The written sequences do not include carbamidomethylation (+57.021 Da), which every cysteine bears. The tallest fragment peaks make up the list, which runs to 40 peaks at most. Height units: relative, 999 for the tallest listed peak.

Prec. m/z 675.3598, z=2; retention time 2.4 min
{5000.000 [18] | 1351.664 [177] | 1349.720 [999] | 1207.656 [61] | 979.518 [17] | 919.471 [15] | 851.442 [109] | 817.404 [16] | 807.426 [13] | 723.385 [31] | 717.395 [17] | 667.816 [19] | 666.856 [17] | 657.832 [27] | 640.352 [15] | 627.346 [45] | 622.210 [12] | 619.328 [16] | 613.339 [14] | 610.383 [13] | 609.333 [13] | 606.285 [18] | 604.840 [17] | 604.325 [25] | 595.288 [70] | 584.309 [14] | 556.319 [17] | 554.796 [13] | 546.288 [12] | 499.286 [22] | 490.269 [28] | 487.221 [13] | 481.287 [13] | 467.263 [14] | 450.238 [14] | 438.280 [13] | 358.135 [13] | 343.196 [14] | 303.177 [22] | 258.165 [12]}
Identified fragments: y2 +QR = 303.177; y4 +YE = 595.288; y5 +K = 723.385; y6 +Q = 851.442; y7 +K = 979.518; y7++ = 490.269; y8++ +E = 554.796; y9 +V = 1207.656; y9++ = 604.325; b5 = 499.286; b6 +Q = 627.346; y8-NH3++ = 546.288; b6-H2O = 609.333; p-NH3++ = 666.856; p = 1349.720
Interpretation: AAVEKQKYEQR - confident
Modified residues: none
Share of listed intensity explained: 73%
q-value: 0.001
Order not shown by the fragments: Y8-E9, Q10-R11

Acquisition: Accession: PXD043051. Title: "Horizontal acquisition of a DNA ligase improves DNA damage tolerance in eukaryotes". The sample is from Adineta vaga. Conditions of this sample: material: whole animal soluble protein extract. Protease for the digest: trypsin. The spectra were recorded on timsTOF Pro.